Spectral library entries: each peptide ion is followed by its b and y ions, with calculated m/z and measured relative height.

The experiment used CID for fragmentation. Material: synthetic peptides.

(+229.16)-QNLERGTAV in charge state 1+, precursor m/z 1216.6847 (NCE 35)
358.229 : 0.12 <b1>
472.272 : 0.26 <b2>
503.294 : 0.62 <y5>
585.356 : 0.40 <b3>
632.336 : 0.08 <y6>
714.398 : 0.78 <b4>
745.420 : 0.17 <y7>
859.463 : 0.15 <y8>
870.500 : 1.00 <b5>
927.521 : 0.08 <b6>
1028.569 : 0.15 <b7>
1099.606 : 0.77 <b8>

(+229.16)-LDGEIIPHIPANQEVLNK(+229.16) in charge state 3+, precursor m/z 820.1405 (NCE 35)
343.254 : 0.01 <b1>
376.276 : 0.08 <y1>
458.281 : 0.09 <b2>
490.319 : 0.13 <y2>
552.816 : 0.64 <b8++>
603.403 : 0.21 <y3>
609.358 : 0.21 <b9++>
621.356 : 0.28 <y9++>
644.345 : 0.10 <b4>
657.885 : 0.02 <b10++>
677.898 : 0.12 <y10++>
693.403 : 0.03 <b11++>
702.471 : 0.16 <y4>
746.428 : 0.01 <y11++>
750.425 : 0.05 <b12++>
757.429 : 0.28 <b5>
794.954 : 0.15 <y12++>
831.514 : 0.08 <y5>
851.496 : 0.01 <y13++>
870.513 : 1.00 <b6>
878.975 : 0.08 <b14++>
908.038 : 0.03 <y14++>
928.509 : 0.14 <b15++>
959.572 : 0.06 <y6>
967.566 : 0.02 <b7>
985.051 : 0.11 <b16++>
1001.070 : 0.10 <y16++>
1042.073 : 0.03 <b17++>
1073.615 : 0.05 <y7>
1104.625 : 0.18 <b8>
1144.652 : 0.03 <y8>
1217.709 : 0.25 <b9>
1241.705 : 0.99 <y9>
1354.789 : 0.03 <y10>

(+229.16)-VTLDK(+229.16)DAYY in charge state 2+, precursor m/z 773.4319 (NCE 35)
329.239 : 0.18 <b1>
345.145 : 0.01 <y2>
430.286 : 0.05 <b2>
444.737 : 0.02 <y5++>
508.331 : 0.05 <b5++>
531.209 : 0.01 <y4>
543.370 : 0.04 <b3>
565.845 : 1.00 <b6++>
601.363 : 0.30 <b7++>
609.316 : 0.01 <y8++>
658.397 : 0.35 <b4>
682.895 : 0.50 <b8++>
888.466 : 0.28 <y5>
1003.493 : 0.06 <y6>
1116.578 : 0.04 <y7>
1201.719 : 0.02 <b7>
1217.625 : 0.15 <y8>

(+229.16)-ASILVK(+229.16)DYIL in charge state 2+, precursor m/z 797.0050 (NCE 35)
301.207 : 0.05 <b1>
388.239 : 0.05 <b2>
501.323 : 0.08 <b3>
535.871 : 0.11 <b6++>
593.384 : 1.00 <b7++>
614.407 : 0.09 <b4>
674.916 : 0.58 <b8++>
713.476 : 0.08 <b5>
731.458 : 0.75 <b9++>
880.534 : 0.08 <y5>
979.603 : 0.06 <y6>
1092.687 : 0.07 <y7>
1205.771 : 0.02 <y8>
1292.803 : 0.05 <y9>

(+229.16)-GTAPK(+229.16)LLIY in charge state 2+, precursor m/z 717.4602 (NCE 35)
287.192 : 0.02 <b1>
388.239 : 0.06 <b2>
457.297 : 0.17 <b5++>
459.276 : 0.08 <b3>
513.839 : 0.35 <b6++>
521.333 : 0.05 <y4>
556.329 : 0.11 <b4>
570.381 : 1.00 <b7++>
626.923 : 0.72 <b8++>
975.644 : 0.10 <y6>
1026.671 : 0.01 <b6>
1046.681 : 0.03 <y7>
1147.729 : 0.01 <y8>

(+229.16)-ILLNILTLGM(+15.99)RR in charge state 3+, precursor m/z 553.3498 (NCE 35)
535.277 : 0.67 <y4>
683.465 : 1.00 <b4>
796.549 : 0.67 <b5>

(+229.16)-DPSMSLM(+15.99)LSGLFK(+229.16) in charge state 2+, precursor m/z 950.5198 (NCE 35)
345.197 : 1.00 <b1>
376.276 : 0.33 <y1>
523.344 : 0.67 <y2>
660.322 : 0.33 <b4>
693.450 : 0.67 <y4>
747.354 : 0.33 <b5>
780.482 : 0.67 <y5>
860.439 : 0.33 <b6>
893.566 : 0.67 <y6>
1555.843 : 0.67 <y12>

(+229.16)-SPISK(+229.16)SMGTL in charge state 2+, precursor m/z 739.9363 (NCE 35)
290.171 : 0.01 <y3>
317.202 : 0.32 <b1>
486.318 : 0.19 <b5++>
508.244 : 0.01 <y5>
527.339 : 0.10 <b3>
529.834 : 0.25 <b6++>
581.839 : 0.30 <y9++>
595.354 : 0.32 <b7++>
614.371 : 0.10 <b4>
623.865 : 0.63 <b8++>
674.389 : 1.00 <b9++>
865.501 : 0.06 <y6>
952.534 : 0.20 <y7>
971.629 : 0.02 <b5>
1058.661 : 0.01 <b6>
1065.618 : 0.02 <y8>
1162.670 : 0.74 <y9>
1189.702 : 0.01 <b7>

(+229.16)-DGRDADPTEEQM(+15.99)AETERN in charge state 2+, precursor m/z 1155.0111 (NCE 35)
519.252 : 0.02 <y4>
558.320 : 0.02 <b3>
673.347 : 0.07 <b4>
744.384 : 0.02 <b5>
859.411 : 0.96 <b6>
982.916 : 0.30 <y17++>
994.426 : 0.03 <y8>
1010.934 : 0.02 <b16++>
1057.511 : 0.05 <b8>
1088.984 : 0.08 <b17++>
1123.468 : 1.00 <y9>
1186.554 : 0.03 <b9>
1315.596 : 0.04 <b10>
1450.611 : 0.54 <y12>
1636.676 : 0.04 <y14>

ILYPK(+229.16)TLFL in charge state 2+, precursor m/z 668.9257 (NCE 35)
227.175 : 0.09 <b2>
279.170 : 0.13 <y2>
390.239 : 0.09 <b3>
392.254 : 0.02 <y3>
422.778 : 0.02 <b5++>
473.302 : 0.08 <b6++>
474.310 : 0.37 <y6++>
487.292 : 0.02 <b4>
493.302 : 0.03 <y4>
529.844 : 0.58 <b7++>
555.842 : 0.73 <y7++>
603.378 : 1.00 <b8++>
612.384 : 0.24 <y8++>
844.549 : 0.04 <b5>
850.560 : 0.02 <y5>
945.597 : 0.04 <b6>
947.613 : 0.60 <y6>
1058.681 : 0.17 <b7>
1110.676 : 0.11 <y7>

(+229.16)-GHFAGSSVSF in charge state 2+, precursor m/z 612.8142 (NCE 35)
253.118 : 0.08 <y2>
350.192 : 0.10 <b5++>
393.708 : 0.21 <b6++>
424.251 : 0.07 <b2>
437.224 : 0.25 <b7++>
439.219 : 0.01 <y4>
486.759 : 0.28 <b8++>
526.251 : 0.03 <y5>
530.275 : 1.00 <b9++>
571.319 : 0.10 <b3>
583.272 : 0.06 <y6>
642.356 : 0.15 <b4>
654.309 : 0.03 <y7>
699.378 : 0.06 <b5>
786.410 : 0.07 <b6>
801.378 : 0.03 <y8>
873.442 : 0.08 <b7>
972.510 : 0.14 <b8>

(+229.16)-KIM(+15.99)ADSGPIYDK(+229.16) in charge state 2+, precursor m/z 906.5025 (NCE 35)
376.276 : 0.28 <y1>
471.349 : 0.82 <b2>
504.782 : 0.02 <y7++>
523.281 : 0.15 <b8++>
579.823 : 0.01 <b9++>
597.814 : 0.02 <y9++>
618.385 : 1.00 <b3>
654.366 : 0.01 <y3>
661.355 : 0.03 <b10++>
671.332 : 0.02 <y10++>
689.422 : 0.02 <b4>
718.868 : 0.04 <b11++>
727.874 : 0.01 <y11++>
767.450 : 0.24 <y4>
804.449 : 0.05 <b5>
864.503 : 0.13 <y5>
891.481 : 0.07 <b6>
948.502 : 0.01 <b7>
1045.555 : 0.02 <b8>
1158.639 : 0.02 <b9>
1194.620 : 0.94 <y9>
1321.702 : 0.01 <b10>
1341.656 : 0.21 <y10>
1436.729 : 0.11 <b11>
1454.740 : 0.02 <y11>

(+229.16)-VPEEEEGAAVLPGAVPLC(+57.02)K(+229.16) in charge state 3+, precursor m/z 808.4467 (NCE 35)
325.199 : 0.11 <y3++>
329.239 : 0.03 <b1>
373.725 : 0.06 <y4++>
376.276 : 0.16 <y1>
536.306 : 0.90 <y2>
592.357 : 0.24 <y9++>
641.891 : 0.02 <y10++>
649.390 : 0.03 <y3>
677.410 : 0.84 <y11++>
684.377 : 0.11 <b4>
741.439 : 0.03 <y13++>
746.443 : 0.98 <y4>
813.419 : 0.02 <b5>
845.512 : 0.26 <y5>
870.482 : 0.02 <y15++>
916.549 : 0.11 <y6>
942.462 : 0.05 <b6>
973.570 : 0.03 <y7>
999.483 : 0.02 <b7>
1070.520 : 1.00 <b8>
1141.557 : 0.06 <b9>
1183.707 : 0.08 <y9>
1240.626 : 0.18 <b10>
1353.710 : 0.29 <b11>
1677.890 : 0.02 <b15>

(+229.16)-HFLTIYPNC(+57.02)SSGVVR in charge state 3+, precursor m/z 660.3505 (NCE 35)
274.187 : 0.02 <y2>
302.674 : 0.02 <y6++>
314.194 : 0.02 <b3++>
364.718 : 0.10 <b4++>
367.229 : 0.03 <b1>
373.256 : 0.01 <y3>
421.260 : 0.26 <b5++>
430.277 : 0.03 <y4>
488.237 : 1.00 <y9++>
502.792 : 0.23 <b6++>
514.298 : 0.04 <b2>
517.309 : 0.04 <y5>
551.318 : 0.03 <b7++>
569.769 : 0.44 <y10++>
604.341 : 0.09 <y6>
608.340 : 0.05 <b8++>
626.311 : 0.05 <y11++>
627.382 : 0.08 <b3>
676.835 : 0.02 <y12++>
688.355 : 0.06 <b9++>
728.429 : 0.11 <b4>
731.871 : 0.02 <b10++>
733.377 : 0.01 <y13++>
764.372 : 0.08 <y7>
775.387 : 0.03 <b11++>
803.898 : 0.03 <b12++>
841.513 : 0.28 <b5>
853.432 : 0.06 <b13++>
878.415 : 0.05 <y8>
902.966 : 0.07 <b14++>
975.468 : 0.68 <y9>
1004.577 : 0.36 <b6>
1138.531 : 0.09 <y10>